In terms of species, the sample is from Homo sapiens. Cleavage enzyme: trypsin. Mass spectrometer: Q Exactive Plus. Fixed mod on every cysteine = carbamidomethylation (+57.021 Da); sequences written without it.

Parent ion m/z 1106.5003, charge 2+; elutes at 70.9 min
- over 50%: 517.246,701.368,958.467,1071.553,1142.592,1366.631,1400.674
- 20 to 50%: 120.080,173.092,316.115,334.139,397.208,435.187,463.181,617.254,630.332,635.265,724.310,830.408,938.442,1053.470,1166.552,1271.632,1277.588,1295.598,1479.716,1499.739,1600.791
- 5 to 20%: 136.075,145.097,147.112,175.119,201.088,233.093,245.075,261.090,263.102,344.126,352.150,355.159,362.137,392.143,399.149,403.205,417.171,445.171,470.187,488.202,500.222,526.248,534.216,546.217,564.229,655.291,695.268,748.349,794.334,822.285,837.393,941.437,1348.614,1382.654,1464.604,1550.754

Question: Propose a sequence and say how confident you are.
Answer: YSTMETVEEALQEAINNNR
Assignment confidence: 90%

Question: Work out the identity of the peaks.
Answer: 175.119 -> y1, 403.205 -> y3, 517.246 -> y4, 630.332 -> y5, 701.368 -> y6, 830.408 -> y7, 958.467 -> y8, 1071.553 -> y9, 1142.592 -> y10, 1271.632 -> y11, 1400.674 -> y12, 1499.739 -> y13, 1600.791 -> y14, 352.150 -> b3, 500.222 -> y4-NH3, 941.437 -> y8-NH3, 1382.654 -> y12-H2O, 233.093 -> b2-H2O, 334.139 -> b3-H2O, 695.268 -> b6-H2O, 794.334 -> b7-H2O, 173.092 -> internal-EA-CO, 201.088 -> internal-EA, 261.090 -> internal-ME, 344.126 -> internal-TME-H2O, 362.137 -> internal-TME, 463.181 -> internal-TMET, 136.075 -> Imm-Y

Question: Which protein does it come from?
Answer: E3 ISG15--protein ligase HERC5 (HERC5, Q9UII4), residues 1003 to 1021.

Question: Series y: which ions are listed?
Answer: y1, y3, y4, y5, y6, y7, y8, y9, y10, y11, y12, y13 and y14.

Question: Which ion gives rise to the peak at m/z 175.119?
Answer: m/z 175.119 is assigned as y1, that is, the last residue (R), charge 1+.

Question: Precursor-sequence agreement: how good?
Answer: The theoretical value, m/z 1106.5130, yields a relative error of -11.4 ppm.